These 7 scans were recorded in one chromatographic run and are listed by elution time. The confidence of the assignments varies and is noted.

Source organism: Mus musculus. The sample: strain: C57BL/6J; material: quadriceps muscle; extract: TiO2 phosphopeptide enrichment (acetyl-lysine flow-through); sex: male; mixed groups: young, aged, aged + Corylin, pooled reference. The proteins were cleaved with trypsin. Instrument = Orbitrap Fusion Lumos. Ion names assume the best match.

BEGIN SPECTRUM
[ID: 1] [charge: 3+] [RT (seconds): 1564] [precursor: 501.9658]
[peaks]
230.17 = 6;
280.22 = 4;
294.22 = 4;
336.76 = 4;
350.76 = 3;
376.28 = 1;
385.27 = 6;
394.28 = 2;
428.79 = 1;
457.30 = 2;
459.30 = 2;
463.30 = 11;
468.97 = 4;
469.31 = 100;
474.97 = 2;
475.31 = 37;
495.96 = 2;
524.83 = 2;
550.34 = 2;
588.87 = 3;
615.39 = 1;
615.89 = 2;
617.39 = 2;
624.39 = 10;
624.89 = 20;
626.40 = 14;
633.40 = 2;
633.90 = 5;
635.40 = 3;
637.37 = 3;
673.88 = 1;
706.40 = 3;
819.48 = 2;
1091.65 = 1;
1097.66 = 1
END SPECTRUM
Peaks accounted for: 376.28 is y1, 550.34 is y3, 637.37 is y4, 294.22 is b1^2+, 350.76 is b2^2+, 706.40 is y5-H3PO4, 819.48 is y6-H3PO4, 385.27 is b3-H3PO4^2+, 428.79 is b4-H3PO4^2+, 469.31 is precursor-H3PO4^3+, 495.96 is precursor-H2O^3+, 230.17 is whole tag
Assignment: [TMT6plex]-K[TMT6plex]LS[Phospho]SSSK[TMT6plex]
Conf.: fairly high
Formula: C54[13C]12H118N12[15N]3O21P | Monoisotopic mass: 1502.8678 Da | From protein: Obscurin (Obscn, A2AAJ9) | Organism: Mus musculus | Measured neutral mass: 1502.876 Da

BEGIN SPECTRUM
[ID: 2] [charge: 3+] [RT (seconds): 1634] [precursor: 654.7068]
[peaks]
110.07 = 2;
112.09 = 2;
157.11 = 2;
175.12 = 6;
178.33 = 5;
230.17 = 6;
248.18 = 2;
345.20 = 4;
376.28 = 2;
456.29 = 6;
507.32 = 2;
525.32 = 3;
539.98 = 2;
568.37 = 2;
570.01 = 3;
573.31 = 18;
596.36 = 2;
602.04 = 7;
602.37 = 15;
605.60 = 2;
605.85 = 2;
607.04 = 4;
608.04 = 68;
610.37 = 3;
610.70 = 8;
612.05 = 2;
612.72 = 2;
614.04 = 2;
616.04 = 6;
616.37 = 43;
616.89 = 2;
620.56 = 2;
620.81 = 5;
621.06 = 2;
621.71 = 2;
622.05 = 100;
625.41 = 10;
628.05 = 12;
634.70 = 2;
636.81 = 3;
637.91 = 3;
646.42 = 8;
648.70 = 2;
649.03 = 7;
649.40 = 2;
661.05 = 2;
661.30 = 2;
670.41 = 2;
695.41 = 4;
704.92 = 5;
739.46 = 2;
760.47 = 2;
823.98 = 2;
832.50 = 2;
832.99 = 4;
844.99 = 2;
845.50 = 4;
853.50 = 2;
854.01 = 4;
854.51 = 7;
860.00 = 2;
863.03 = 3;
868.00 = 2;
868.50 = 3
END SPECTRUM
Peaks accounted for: 175.12 is y1, 456.29 is y4, 695.41 is y9^2+, 539.98 is y11^3+, 345.20 is b1, 573.31 is b3, 670.41 is b7^2+, 157.11 is y1-H2O, 525.32 is y5-H3PO4, 646.42 is y9-H3PO4^2+, 760.47 is y11-H3PO4^2+, 704.92 is b8-H3PO4^2+, 622.05 is precursor-H3PO4^3+, 648.70 is precursor-H2O^3+, 649.03 is precursor-NH3^3+, 112.09 is Imm-R-NH3, 230.17 is whole tag
Assignment: [TMT6plex]-DLDK[TMT6plex]PRRS[Phospho]PALR
Conf.: fairly high
Formula: C76[13C]8H147N24[15N]2O25P | Monoisotopic mass: 1961.0977 Da | From protein: Pre-mRNA-splicing factor 38A (Prpf38a, Q4FK66) | Protein positions: 219-230 | Organism: Mus musculus | Measured neutral mass: 1961.099 Da

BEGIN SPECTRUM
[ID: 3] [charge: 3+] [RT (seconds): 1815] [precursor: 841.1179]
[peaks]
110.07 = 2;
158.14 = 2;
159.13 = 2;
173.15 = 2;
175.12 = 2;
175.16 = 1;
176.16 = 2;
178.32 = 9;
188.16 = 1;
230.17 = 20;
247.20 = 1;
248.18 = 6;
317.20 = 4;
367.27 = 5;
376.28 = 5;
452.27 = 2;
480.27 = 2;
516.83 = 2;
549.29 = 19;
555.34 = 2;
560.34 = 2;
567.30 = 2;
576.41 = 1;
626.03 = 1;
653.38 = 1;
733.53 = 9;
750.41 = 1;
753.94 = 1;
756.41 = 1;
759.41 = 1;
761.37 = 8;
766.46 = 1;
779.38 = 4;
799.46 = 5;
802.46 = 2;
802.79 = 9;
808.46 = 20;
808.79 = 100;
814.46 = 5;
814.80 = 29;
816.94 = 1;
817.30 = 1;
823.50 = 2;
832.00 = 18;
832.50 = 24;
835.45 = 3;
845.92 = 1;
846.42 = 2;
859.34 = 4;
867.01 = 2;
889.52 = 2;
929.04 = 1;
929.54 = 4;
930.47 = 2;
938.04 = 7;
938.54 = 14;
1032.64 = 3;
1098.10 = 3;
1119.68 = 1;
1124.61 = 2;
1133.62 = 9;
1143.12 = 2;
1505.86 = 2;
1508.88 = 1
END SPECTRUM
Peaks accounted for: 376.28 is y1, 733.53 is y2, 367.27 is y2^2+, 1032.64 is y5, 516.83 is y5^2+, 1119.68 is y6, 560.34 is y6^2+, 832.00 is y9^2+, 889.52 is y10^2+, 938.04 is y11^2+, 317.20 is b1, 480.27 is b2, 859.34 is b5, 929.04 is y11-H2O^2+, 929.54 is y11-NH3^2+, 549.29 is b3-H3PO4, 761.37 is b5-H3PO4, 845.92 is b12-H3PO4^2+, 452.27 is a2, 808.46 is precursor-H3PO4^3+, 835.45 is precursor-NH3^3+, 230.17 is whole tag, 832.50 is y9^2+ M+1, 938.54 is y11^2+ M+1
Assignment: [TMT6plex]-SYS[Phospho]PDGK[TMT6plex]ESPSDK[TMT6plex]K[TMT6plex]
Conf.: high
Formula: C96[13C]16H182N21[15N]4O37P | Monoisotopic mass: 2520.3284 Da | Measured neutral mass: 2520.332 Da

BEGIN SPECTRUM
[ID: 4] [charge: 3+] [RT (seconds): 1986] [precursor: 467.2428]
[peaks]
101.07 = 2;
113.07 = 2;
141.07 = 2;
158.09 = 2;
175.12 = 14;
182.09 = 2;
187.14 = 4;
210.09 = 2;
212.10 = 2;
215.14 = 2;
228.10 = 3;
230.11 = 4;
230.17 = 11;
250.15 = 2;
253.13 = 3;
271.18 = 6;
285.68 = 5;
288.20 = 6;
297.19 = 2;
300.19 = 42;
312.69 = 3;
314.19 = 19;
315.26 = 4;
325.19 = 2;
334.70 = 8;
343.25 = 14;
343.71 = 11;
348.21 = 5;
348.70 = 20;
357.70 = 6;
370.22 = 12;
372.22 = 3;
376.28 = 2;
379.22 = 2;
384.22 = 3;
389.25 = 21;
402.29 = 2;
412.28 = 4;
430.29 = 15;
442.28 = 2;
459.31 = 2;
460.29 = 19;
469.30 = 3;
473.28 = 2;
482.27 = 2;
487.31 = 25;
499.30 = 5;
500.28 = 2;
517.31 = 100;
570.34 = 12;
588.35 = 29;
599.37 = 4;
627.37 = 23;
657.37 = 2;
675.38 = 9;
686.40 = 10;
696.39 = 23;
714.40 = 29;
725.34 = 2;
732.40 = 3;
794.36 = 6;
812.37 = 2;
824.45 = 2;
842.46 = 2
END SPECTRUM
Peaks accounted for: 175.12 is y1, 288.20 is y2, 389.25 is y3, 460.29 is y4, 517.31 is y5, 588.35 is y6, 675.38 is y7, 732.40 is y8, 343.25 is b1, 430.29 is b2, 487.31 is b3, 725.34 is b5, 812.37 is b6, 158.09 is y1-NH3, 271.18 is y2-NH3, 372.22 is y3-NH3, 442.28 is y4-H2O, 499.30 is y5-H2O, 500.28 is y5-NH3, 250.15 is y5-H2O^2+, 657.37 is y7-H2O, 357.70 is y8-H2O^2+, 412.28 is b2-H2O, 469.30 is b3-H2O, 570.34 is b4-H3PO4, 627.37 is b5-H3PO4, 714.40 is b6-H3PO4, 794.36 is b6-H2O, 842.46 is b8-H3PO4, 315.26 is a1, 402.29 is a2, 459.31 is a3, 187.14 is internal TI-CO, 212.10 is internal GAT-H2O, 215.14 is internal TI, 230.11 is internal GAT, 230.17 is whole tag
Assignment: [TMT6plex]-LSGT[Phospho]GSAGATIR
Conf.: fairly high
Formula: C52[13C]4H100N16[15N]O22P | Monoisotopic mass: 1398.7071 Da | From protein: Phosphoglucomutase-1 (Pgm1, Q9D0F9) | Protein positions: 504-515 | Organism: Mus musculus | Measured neutral mass: 1398.707 Da

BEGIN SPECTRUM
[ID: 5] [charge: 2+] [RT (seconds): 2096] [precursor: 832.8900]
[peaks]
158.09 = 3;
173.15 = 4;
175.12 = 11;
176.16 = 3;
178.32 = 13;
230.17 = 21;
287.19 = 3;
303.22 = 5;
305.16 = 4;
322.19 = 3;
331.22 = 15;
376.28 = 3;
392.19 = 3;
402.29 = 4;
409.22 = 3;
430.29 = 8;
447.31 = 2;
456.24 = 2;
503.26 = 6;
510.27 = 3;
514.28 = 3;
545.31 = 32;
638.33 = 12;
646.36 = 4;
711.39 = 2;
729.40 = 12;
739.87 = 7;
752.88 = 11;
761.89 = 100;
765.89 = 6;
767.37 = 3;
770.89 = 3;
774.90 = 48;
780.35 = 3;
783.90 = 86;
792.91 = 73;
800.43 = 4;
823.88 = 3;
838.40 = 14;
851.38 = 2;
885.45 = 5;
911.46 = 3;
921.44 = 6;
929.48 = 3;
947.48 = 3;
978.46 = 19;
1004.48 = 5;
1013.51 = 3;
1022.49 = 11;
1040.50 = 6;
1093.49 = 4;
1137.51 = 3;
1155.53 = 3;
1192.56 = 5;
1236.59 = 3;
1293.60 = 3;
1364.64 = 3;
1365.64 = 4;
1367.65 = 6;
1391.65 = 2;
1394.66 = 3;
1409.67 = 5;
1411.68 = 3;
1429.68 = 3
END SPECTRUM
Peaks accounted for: 175.12 is y1, 322.19 is y2, 409.22 is y3, 510.27 is y4, 638.33 is y5, 767.37 is y6, 838.40 is y7, 331.22 is b1, 430.29 is b2, 545.31 is b3, 646.36 is b4, 158.09 is y1-NH3, 305.16 is y2-NH3, 392.19 is y3-NH3, 921.44 is y8-H3PO4, 1022.49 is y9-H3PO4, 1236.59 is y11-H3PO4, 729.40 is b5-H3PO4, 800.43 is b6-H3PO4, 929.48 is b7-H3PO4, 303.22 is a1, 402.29 is a2, 783.90 is precursor-H3PO4^2+, 823.88 is precursor-H2O^2+, 230.17 is whole tag
Assignment: [TMT6plex]-TVDTT[Phospho]AEQTSFR
Conf.: high
Formula: C64[13C]4H111N17[15N]O28P | Monoisotopic mass: 1663.7657 Da | From protein: Titin (Ttn, A2ASS6) | Protein positions: 14833-14844 | Organism: Mus musculus | Measured neutral mass: 1663.765 Da

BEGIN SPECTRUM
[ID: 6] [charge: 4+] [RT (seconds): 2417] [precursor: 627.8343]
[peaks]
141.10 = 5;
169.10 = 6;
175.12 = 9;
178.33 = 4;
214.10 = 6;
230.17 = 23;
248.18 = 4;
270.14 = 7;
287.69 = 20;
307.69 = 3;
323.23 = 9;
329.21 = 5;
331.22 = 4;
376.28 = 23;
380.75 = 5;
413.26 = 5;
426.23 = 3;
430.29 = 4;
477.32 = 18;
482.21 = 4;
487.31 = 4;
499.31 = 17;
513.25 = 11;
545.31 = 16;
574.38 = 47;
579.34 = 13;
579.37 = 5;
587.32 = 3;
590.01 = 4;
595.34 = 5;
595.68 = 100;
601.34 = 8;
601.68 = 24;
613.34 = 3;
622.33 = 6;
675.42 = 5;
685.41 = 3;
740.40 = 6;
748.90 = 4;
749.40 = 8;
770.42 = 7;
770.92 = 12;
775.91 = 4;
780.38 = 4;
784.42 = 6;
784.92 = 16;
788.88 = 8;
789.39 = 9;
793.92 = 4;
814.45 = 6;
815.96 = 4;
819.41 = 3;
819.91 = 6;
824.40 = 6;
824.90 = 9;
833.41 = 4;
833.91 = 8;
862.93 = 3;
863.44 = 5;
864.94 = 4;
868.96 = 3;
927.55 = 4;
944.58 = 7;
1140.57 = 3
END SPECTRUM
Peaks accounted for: 376.28 is y1, 477.32 is y2, 574.38 is y3, 287.69 is y3^2+, 675.42 is y4, 331.22 is b1, 430.29 is b2, 833.41 is b14^2+, 329.21 is y4-H2O^2+, 413.26 is y6-H2O^2+, 499.31 is b3-H3PO4, 613.34 is b10-H3PO4^2+, 748.90 is b13-H3PO4^2+, 788.88 is b13-H2O^2+, 784.42 is b14-H3PO4^2+, 824.40 is b14-H2O^2+, 270.14 is internal PAT, 230.17 is whole tag, 789.39 is b13-H2O^2+ M+1, 824.90 is b14-H2O^2+ M+1, 833.91 is b14^2+ M+1
Assignment: [TMT6plex]-TVS[Phospho]PSTIRDGPSSAPATPTK[TMT6plex]
Conf.: medium
Alternatives: [TMT6plex]-TVSPS[Phospho]TIRDGPSSAPATPTK[TMT6plex] (very low); [TMT6plex]-TVSPST[Phospho]IRDGPSSAPATPTK[TMT6plex] (very low)
The site of the modification is ambiguous.
From protein: Deubiquitinating protein VCPIP1 (Vcpip1, Q8CDG3) | Protein positions: 744-763 | Organism: Mus musculus | Measured neutral mass: 2507.308 Da

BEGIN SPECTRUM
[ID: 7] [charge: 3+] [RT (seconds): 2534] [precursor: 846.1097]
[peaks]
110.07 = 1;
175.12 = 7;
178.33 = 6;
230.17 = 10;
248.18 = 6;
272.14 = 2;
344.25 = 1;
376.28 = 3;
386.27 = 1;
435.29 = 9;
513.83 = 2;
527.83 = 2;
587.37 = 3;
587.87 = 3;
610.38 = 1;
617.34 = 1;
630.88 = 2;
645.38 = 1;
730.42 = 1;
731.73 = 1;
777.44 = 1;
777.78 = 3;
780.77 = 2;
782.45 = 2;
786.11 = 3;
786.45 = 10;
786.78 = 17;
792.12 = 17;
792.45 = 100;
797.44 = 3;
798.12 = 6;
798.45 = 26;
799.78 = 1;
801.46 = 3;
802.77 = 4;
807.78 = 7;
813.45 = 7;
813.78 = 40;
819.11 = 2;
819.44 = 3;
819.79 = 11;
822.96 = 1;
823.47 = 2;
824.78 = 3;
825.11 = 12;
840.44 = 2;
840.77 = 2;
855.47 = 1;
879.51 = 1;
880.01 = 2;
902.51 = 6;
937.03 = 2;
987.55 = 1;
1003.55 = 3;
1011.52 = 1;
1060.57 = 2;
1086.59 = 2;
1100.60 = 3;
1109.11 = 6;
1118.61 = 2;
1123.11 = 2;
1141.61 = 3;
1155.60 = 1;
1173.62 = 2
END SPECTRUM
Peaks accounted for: 175.12 is y1, 617.34 is y5, 730.42 is y6, 801.46 is y7, 902.51 is y8, 1003.55 is y9, 386.27 is b1, 272.14 is y2-NH3, 1086.59 is y10-CH4SO, 1173.62 is y11-CH4SO, 435.29 is b4-H3PO4^2+, 527.83 is b6-H3PO4^2+, 819.44 is b11-H3PO4^2+, 813.45 is precursor-H3PO4^3+, 824.78 is precursor-CH4SO^3+, 230.17 is whole tag
Assignment: [TMT6plex]-RK[TMT6plex]GS[Phospho]GQFSM[Oxidation]TTALNTLNR
Conf.: fairly high
Formula: C98[13C]8H181N30[15N]2O35PS | Monoisotopic mass: 2535.3035 Da | From protein: E3 ubiquitin-protein ligase SH3RF2 (Sh3rf2, Q8BZT2) | Protein positions: 295-312 | Organism: Mus musculus | Measured neutral mass: 2535.307 Da